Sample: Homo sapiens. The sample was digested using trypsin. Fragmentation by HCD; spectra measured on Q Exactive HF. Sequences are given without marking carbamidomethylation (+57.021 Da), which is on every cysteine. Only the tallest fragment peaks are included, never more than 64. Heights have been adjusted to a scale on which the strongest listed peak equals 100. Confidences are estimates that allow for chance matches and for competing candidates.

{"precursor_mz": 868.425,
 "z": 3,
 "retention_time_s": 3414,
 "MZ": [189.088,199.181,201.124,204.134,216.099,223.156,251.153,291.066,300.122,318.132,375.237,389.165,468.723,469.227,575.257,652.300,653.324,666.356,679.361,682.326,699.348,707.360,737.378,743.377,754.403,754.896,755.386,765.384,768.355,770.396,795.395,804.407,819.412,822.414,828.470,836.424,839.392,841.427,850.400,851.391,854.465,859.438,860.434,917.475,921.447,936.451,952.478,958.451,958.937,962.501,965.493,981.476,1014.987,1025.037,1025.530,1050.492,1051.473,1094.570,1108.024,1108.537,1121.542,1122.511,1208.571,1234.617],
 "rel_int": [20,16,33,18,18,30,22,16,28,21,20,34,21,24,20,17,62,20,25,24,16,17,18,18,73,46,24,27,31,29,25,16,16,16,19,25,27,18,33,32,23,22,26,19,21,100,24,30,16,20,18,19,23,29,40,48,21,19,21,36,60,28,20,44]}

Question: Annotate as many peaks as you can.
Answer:
375.237  y3+ +SLR
653.324  y5+ +YD
768.355  y6+ +D
839.392  y7+ +A
936.451  y8+ +P
468.723  y8++
1050.492  y9+ +N
1121.542  y10+ +A
1234.617  y11+ +L
958.451  y17++
1014.987  y18++ +I
1108.024  y19++ +W
189.088  b2+ +ST
318.132  b3+ +E
389.165  b4+ +A
575.257  b5+ +W
300.122  b3-H2O+
469.227  y8++ M+1

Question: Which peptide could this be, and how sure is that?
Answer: STEAWIENTSHLLANPADYDSLR (confidence 99%)

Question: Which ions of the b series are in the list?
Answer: b2, b3, b4 and b5.

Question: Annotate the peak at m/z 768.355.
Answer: The ion observed at m/z 768.355 is y6+. It represents the last 6 residues (DYDSLR), charge 1+.

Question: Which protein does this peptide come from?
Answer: Nesprin-2 (SYNE2, Q8WXH0), residues 3796 to 3818.

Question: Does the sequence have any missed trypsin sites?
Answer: There are none.